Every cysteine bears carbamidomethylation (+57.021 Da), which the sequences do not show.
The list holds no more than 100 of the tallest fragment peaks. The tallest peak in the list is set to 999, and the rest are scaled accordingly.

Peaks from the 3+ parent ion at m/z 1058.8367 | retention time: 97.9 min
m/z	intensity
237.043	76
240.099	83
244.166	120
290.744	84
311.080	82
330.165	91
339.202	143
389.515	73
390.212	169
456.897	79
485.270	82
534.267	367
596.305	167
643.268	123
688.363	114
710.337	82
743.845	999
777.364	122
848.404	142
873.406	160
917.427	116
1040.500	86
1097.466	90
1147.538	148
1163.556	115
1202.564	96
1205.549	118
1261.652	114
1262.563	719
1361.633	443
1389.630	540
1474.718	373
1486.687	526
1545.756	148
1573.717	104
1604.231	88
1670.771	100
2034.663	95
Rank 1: SEIPLQEQNYLAVDSPPSGGGWAGWGSWGK picked at isotope +1
Confidence: probable
Next best: -
PTMs: none; Calculated monoisotopic mass: 3172.4890 Da; Matched intensity: 50%; From protein: Protein NOXP20 (FAM114A1, Q8IWE2); Location: 106-135; Protein's organism: Homo sapiens; Order taken from the database: S1-I3, P4-Y10, L11-D14, P17-S18, G19-W22, G24-W25, G26-S27, W28-K30
What each peak is: b3 (330.165) | int PLQ (339.202) | y3 (390.212) | y5 (534.267) | int PLQEQ (596.305) | y15(2+) (743.845) | y7 (777.364) | y8 (848.404) | b10 (1202.564) | y12 (1205.549) | y14 (1389.630) | y15 (1486.687) | y16 (1573.717) | b15-NH3 (1670.771)

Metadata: Species sampled: Homo sapiens. Sample details: strain: primary adipose-derived stem cells; medium: StemPro E8 serum- and albumin-free medium; time: 24 h preconditioning; method: nanoUPLC C18 reversed phase, Q Exactive Plus, positive mode, label-free. Proteins were cut into peptides with trypsin. Precursor fragmentation: HCD.